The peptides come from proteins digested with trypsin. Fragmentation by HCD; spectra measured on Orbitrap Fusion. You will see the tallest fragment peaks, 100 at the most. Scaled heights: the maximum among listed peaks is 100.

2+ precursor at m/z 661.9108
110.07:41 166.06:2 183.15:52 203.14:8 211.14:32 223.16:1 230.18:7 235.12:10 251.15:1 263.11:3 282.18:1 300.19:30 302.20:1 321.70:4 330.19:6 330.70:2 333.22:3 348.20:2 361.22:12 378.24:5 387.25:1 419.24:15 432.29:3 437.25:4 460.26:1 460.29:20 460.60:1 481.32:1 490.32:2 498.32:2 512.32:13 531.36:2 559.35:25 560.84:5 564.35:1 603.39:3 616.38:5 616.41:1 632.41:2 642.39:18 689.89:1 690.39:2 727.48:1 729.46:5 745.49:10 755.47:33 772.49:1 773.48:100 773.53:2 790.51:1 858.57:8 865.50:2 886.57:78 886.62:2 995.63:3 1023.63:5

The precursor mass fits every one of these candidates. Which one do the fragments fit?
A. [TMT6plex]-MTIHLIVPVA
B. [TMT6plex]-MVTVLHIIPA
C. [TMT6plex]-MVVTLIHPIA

The peptide is [TMT6plex]-MVVTLIHPIA (C).

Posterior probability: 99%
Peak identities: y2 (203.14), y3 (300.19), y4 (437.25), b1 (361.22), b2 (460.29), b3 (559.35), b5 (773.48), b6 (886.57), b7 (1023.63), b7 2+ (512.32), b8 2+ (560.84), y3-H2O (282.18), y4-H2O (419.24), b4-H2O (642.39), b5-H2O (755.47), a1 (333.22), a2 (432.29), a3 (531.36), a5 (745.49), a6 (858.57), a7 (995.63), int PI-CO (183.15), int PI (211.14), int IH-CO (223.16), int HP (235.12), int IH (251.15), int IHP (348.20), immonium H (110.07)